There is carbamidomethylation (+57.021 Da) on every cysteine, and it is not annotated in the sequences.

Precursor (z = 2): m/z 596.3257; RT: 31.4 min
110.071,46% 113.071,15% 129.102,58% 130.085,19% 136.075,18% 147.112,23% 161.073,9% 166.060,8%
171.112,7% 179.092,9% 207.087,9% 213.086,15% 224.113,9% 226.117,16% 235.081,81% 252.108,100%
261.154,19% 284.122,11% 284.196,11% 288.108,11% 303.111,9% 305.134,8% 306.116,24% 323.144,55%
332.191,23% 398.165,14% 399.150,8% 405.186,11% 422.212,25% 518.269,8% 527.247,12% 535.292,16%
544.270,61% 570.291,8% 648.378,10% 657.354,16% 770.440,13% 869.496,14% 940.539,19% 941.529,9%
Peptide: NHAVILPDANK, 99%
Modified residues: none; Monoisotopic mass: 1190.6408 Da; Bond coverage: 8 of 10
Labelled peaks: 110.071: imm. H | 129.102: y1-H2O | 130.085: y1-NH3 | 147.112: y1 | 171.112: AV internal | 213.086: PD internal | 224.113: a2 | 235.081: b2-NH3 | 252.108: b2 | 261.154: y2 | 284.122: PDA internal | 284.196: AVI internal | 305.134: b3-H2O | 306.116: b3-NH3 | 323.144: b3 | 332.191: y3 | 398.165: PDAN internal | 405.186: b4-NH3 | 422.212: b4 | 518.269: b5-NH3 | 527.247: y5-NH3 | 535.292: b5 | 544.270: y5 | 648.378: b6 | 657.354: y6 | 770.440: y7 | 869.496: y8 | 940.539: y9

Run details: The protein sample was treated with trypsin for digestion. MS2 spectra: HCD, acquired on Q Exactive.